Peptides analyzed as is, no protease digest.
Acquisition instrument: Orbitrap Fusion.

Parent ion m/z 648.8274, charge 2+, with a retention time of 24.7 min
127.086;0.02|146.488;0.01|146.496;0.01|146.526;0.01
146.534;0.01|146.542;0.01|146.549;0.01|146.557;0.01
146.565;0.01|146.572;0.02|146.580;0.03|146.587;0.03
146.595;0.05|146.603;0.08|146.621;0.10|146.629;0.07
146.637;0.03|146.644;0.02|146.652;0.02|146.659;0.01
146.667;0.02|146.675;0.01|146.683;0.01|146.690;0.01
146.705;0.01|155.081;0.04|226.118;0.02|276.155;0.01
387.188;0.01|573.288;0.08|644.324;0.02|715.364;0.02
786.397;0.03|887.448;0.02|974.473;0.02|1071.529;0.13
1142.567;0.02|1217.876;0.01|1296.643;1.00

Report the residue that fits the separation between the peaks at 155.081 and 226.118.
Delta = 71.037; match: alanine (A) (residue mass 71.037).

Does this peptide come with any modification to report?
No, none to report.

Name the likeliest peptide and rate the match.
GPAPSTAAAPAEEK (high, 99%)

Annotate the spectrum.
127.086 (a2+) | 155.081 (b2+) | 226.118 (b3+) | 276.155 (y2+) | 387.188 (y3-H2O+) | 573.288 (y5+) | 644.324 (y6+) | 715.364 (y7+) | 786.397 (y8+) | 887.448 (y9+) | 974.473 (y10+) | 1071.529 (y11+) | 1142.567 (y12+) | 1296.643 (precursor+)

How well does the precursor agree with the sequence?
Calculated m/z 648.8251 implies an error of +3.5 ppm.